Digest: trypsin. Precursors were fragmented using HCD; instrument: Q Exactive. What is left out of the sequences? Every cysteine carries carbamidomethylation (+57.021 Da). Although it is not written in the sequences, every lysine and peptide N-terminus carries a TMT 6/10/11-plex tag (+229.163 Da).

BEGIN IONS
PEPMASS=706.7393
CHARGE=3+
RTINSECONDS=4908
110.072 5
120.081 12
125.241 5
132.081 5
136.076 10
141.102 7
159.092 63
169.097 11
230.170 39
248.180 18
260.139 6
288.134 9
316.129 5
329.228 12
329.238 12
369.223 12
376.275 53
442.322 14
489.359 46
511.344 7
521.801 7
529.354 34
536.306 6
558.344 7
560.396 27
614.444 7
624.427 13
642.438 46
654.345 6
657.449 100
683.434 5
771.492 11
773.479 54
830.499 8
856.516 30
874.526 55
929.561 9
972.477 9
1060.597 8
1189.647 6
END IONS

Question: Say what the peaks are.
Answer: 141.10 (internal-PA-28); 159.09 (Imm-W); 169.10 (internal-PA); 230.17 (tag ion); 260.14 (internal-TW-28); 288.13 (internal-TW); 316.13 (internal-WE); 329.23 (y(4)^2+); 329.24 (b(1)); 376.28 (y(1)); 442.32 (b(2)); 489.36 (y(2)); 511.34 (b(3)-18); 529.35 (b(3)); 560.40 (y(3)); 614.44 (a(4)); 624.43 (b(4)-18); 642.44 (b(4)); 657.45 (y(4)); 771.49 (y(5)); 773.48 (b(5)); 856.52 (b(6)-18); 874.53 (b(6)); 929.56 (y(7)); 1060.60 (b(7)); 1189.65 (b(8))

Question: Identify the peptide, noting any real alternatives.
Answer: VLSIMTWEGTNPALK, 0.99

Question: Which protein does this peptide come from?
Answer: N-acyl-aliphatic-L-amino acid amidohydrolase (acy1, A0A8C5C709), residues 112 to 126.

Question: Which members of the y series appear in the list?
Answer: y1, y2, y3, y4, y5 and y7.